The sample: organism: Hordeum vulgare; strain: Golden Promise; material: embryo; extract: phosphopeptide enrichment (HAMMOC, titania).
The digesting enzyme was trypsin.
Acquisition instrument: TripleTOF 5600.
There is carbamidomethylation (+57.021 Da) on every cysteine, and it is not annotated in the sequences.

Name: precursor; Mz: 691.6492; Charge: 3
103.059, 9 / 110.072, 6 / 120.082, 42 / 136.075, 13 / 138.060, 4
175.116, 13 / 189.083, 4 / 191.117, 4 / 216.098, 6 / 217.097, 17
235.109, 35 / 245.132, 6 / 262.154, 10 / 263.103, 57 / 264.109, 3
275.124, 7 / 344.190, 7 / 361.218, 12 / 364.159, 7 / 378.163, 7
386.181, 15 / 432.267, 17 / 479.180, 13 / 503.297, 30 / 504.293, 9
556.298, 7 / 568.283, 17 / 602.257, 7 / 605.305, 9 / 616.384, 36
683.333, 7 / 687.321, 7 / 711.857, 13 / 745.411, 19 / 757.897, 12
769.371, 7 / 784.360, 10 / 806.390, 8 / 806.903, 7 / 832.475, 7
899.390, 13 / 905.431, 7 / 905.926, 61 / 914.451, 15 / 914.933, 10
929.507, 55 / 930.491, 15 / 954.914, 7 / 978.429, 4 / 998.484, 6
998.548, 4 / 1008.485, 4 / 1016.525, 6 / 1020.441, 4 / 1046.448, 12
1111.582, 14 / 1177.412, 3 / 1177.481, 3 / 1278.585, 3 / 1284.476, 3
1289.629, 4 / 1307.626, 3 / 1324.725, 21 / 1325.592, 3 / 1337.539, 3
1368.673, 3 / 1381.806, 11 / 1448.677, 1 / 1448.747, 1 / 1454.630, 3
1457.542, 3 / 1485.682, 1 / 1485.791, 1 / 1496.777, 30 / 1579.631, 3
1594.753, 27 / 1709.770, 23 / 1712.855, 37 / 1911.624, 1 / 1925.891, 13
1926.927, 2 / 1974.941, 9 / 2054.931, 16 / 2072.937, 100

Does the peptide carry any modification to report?
Yes. Reportable: phosphorylation on S10.

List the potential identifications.
FDTDGDGRIS(+79.97)PSELAAVSR
Certainty: confident, 99%

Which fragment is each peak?
imm F = 120.082; y1+ = 175.116; a2+ = 235.109; y2+ = 262.154; b2+ = 263.103; y3-NH3+ = 344.190; y3+ = 361.218; internal GDGR = 386.181; b4+ = 479.180; y5+ = 503.297; y11-H3PO4++ = 556.298; y11++ = 605.305; y6+ = 616.384; y13++ = 711.857; y7+ = 745.411; y14++ = 769.371; y17++ = 905.926; y18-H3PO4++ = 914.451; y9+ = 929.507; y18-NH3++ = 954.914; b10-H3PO4+ = 1046.448; y13-H3PO4+ = 1324.725; b13+ = 1457.542; y15-H3PO4+ = 1496.777; y15+ = 1594.753; y16+ = 1709.770; y17-H3PO4+ = 1712.855; y18+ = 1925.891; precursor+ = 2072.937

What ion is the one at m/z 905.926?
The identity of the m/z 905.926 peak is y17++: the last 17 residues (TDGDGRISPSELAAVSR), charge 2+.

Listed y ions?
y1, y2, y3, y5, y6, y7, y9, y11, y13, y14, y15, y16, y17 and y18.